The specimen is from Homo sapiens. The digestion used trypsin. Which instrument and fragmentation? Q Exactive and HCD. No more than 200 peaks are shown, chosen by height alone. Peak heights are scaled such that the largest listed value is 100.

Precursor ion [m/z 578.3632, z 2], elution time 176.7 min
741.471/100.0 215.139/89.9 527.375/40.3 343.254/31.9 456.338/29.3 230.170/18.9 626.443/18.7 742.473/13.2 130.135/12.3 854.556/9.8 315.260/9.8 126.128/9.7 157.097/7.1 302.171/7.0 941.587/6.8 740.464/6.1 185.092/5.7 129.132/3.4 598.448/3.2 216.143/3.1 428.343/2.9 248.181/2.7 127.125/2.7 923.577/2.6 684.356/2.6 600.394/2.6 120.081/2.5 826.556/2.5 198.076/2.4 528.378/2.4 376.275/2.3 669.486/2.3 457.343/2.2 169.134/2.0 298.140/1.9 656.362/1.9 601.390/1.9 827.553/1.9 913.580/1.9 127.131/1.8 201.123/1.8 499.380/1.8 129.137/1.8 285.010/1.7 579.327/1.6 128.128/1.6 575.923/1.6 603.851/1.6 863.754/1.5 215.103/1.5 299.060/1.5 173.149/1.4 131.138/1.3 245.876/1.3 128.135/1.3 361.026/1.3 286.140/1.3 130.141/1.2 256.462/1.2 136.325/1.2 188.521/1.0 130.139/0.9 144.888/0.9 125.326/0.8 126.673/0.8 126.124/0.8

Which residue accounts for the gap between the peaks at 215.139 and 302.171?
Here the gap is 87.032, a match for serine (S) with its residue mass of 87.032.

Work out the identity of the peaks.
215.14: y2, 302.17: y3, 343.25: b1, 456.34: b2, 527.38: b3, 626.44: b4, 741.47: b5, 854.56: b6, 941.59: b7, 923.58: b7-H2O, 315.26: a1, 428.34: a2, 499.38: a3, 598.45: a4, 826.56: a6, 157.10: int(SP-CO), 185.09: int(SP), 201.12: int(IS), 215.10: int(VD), 286.14: int(AVD), 230.17: intact tag, 126.12: reporter ion, 126.13: reporter ion, 127.13: reporter ion, 127.13: reporter ion, 128.13: reporter ion, 128.14: reporter ion, 129.13: reporter ion, 129.14: reporter ion, 130.14: reporter ion, 130.14: reporter ion, 130.14: reporter ion, 131.14: reporter ion, 216.14: y2 isotope, 457.34: b2 isotope, 528.38: b3 isotope, 742.47: b5 isotope, 827.55: a6 isotope

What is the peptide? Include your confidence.
[TMT6plex]-LIAVDISPV (prob. 0.99)